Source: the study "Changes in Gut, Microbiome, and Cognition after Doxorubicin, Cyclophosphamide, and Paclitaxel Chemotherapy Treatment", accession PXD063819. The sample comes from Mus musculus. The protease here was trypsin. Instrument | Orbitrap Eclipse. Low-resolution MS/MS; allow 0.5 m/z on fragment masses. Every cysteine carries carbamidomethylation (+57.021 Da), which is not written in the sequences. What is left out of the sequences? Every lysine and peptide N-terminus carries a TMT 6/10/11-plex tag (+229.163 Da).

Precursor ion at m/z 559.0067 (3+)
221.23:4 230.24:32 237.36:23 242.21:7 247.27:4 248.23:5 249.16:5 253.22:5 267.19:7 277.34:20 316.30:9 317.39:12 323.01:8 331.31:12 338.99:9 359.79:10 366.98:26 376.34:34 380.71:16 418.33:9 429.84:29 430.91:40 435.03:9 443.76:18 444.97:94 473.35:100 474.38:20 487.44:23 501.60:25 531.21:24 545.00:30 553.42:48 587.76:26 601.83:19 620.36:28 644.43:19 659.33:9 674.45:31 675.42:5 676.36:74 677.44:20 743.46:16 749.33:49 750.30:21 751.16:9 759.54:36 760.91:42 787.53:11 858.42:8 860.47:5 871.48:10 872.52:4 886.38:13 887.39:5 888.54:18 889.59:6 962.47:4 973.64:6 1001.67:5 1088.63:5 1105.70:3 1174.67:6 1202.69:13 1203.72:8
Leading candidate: RFQVQLSNPK
Estimated probability: 0.99
PTMs: only the fixed ones
Chemical formula: C70[13C]8H129N19[15N]2O19
Mass error: +0.0 ppm
Bond coverage: 8 of 9
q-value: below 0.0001
Organism: Mus musculus
Neutral mass: 1673.998 Da
Order not fixed by the main ion series: R1-F2
Peak labels: y_1 376.34, y_2 473.35, y_2 2+ 237.36, y_4 674.45, y_5 787.53, b_2 2+ 267.19, b_3 2+ 331.31, b_4 2+ 380.71, b_5 888.54, b_5 2+ 444.97, b_6 1001.67, b_6 2+ 501.60, b_7 1088.63, b_7 2+ 545.00, b_8 1202.69, b_8 2+ 601.83, b_3-NH3 644.43, b_4-NH3 743.46, p-H2O 3+ 553.42, y_2 iso1 474.38, y_4 iso1 675.42, b_5 iso1 889.59, b_8 iso1 1203.72